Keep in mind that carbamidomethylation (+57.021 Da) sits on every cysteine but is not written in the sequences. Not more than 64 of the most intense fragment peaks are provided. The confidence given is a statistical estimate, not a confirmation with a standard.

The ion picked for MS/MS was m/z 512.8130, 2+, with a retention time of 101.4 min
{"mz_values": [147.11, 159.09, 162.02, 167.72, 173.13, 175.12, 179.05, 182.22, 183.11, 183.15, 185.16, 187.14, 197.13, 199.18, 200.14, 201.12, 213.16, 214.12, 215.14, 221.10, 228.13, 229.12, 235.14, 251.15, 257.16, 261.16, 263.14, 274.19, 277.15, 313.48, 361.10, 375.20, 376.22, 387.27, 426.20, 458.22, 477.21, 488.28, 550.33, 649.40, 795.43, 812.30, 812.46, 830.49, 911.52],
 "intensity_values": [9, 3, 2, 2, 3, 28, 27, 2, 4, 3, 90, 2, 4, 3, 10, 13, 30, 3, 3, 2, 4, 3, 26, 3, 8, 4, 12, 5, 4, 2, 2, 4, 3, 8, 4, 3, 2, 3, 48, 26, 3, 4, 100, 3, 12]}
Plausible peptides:
  LVYVYLVR (confident, 99%)
Mods: none
Calculated mass: 1023.6117 Da
Matched intensity: 73%
Backbone bonds with an ion: 6 of 7
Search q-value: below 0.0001
Order not fixed by the main ion series: L1-V2
What each peak is: 812.46 [y6]; 185.16 [a2]; 550.33 [y4]; 213.16 [b2]; 175.12 [y1]; 649.40 [y5]; 235.14 [internal-VY-28]; 263.14 [internal-VY]; 257.16 [y2-17]; 387.27 [y3]; 274.19 [y2]; 426.20 [internal-YVY]; 277.15 [internal-YL]; 376.22 [b3]

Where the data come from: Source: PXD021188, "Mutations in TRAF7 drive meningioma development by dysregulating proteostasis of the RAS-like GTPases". In terms of species, the sample is from Homo sapiens. The study asks how loss of the E3 ubiquitin ligase TRAF7, mutated in meningioma, rewires the proteome of primary meningeal cells. These shotgun proteome runs likely compare TRAF7 knockdown (shTRAF7) with GFP control knockdown (shGFP), in triplicate. Tryptic digests of meningeal cells; about 3 µg peptides on an Ultimate 3000 RSLCnano with in-house C18 column and 140 min gradient, coupled to a Q Exactive HF; data-dependent top-16 acquisition, positive mode, HCD. Experimental condition: material: primary meningeal cells; extract: tryptic digest, total proteome. Protease for the digest: trypsin. Run on Q Exactive HF.